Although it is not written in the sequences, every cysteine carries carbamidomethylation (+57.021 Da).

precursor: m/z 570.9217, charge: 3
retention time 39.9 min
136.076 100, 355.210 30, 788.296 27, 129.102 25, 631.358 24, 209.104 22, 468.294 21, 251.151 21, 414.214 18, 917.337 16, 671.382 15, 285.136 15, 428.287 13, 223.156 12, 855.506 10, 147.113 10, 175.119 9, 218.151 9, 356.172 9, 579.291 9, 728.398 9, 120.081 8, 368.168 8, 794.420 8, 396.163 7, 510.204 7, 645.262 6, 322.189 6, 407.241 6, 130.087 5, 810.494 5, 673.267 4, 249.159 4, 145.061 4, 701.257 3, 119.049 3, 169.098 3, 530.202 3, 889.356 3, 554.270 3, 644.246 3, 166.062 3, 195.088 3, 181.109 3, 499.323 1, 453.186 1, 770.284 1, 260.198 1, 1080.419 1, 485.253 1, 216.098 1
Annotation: 147.113 is y1 | 218.151 is y2 | 355.210 is y3 | 468.294 is y4 | 631.358 is y5 | 794.420 is y6 | 145.061 is b2 | 396.163 is b5 | 453.186 is b6 | 510.204 is b7 | 673.267 is b8 | 788.296 is b9 | 917.337 is b10 | 129.102 is y1-H2O | 130.087 is y1-NH3 | 770.284 is b9-H2O | 368.168 is a5 | 181.109 is int(HA-CO) | 195.088 is int(GH) | 209.104 is int(HA) | 223.156 is int(LH-CO) | 251.151 is int(LH) | 322.189 is int(LHA) | 414.214 is int(YLH) | 485.253 is int(YLHA) | 136.076 is immonium Y
Proposed peptide: SGGGHGGYDEYYLHAK - very strong, 99%
Mods: none | Elemental formula: C76H103N21O25 | Monoisotopic mass: 1709.7434 Da | Precursor mass error: -0.1 ppm | Intensity explained: 73% | Cleavages seen: 12 of 15 | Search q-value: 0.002 | Precursor neutral mass: 1709.743 Da | Peptide ends: one end was not made by the enzyme | Order not shown by the fragments: S1-G2, G3-H5

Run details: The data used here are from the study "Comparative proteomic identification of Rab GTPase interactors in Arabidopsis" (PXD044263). Sample species: Arabidopsis thaliana. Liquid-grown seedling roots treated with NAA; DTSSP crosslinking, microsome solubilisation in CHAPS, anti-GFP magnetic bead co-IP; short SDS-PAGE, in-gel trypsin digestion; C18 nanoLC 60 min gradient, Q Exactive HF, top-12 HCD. Experimental condition: strain: Col-0; material: roots; treatment: naphthyl acetic acid; dose: 5 µM; time: 3 days after treatment (17 days growth); medium: 0.3x Murashige and Skoog, 1% sucrose, liquid; extract: anti-GFP co-immunoprecipitation of crosslinked microsomes. Digestion protease: trypsin.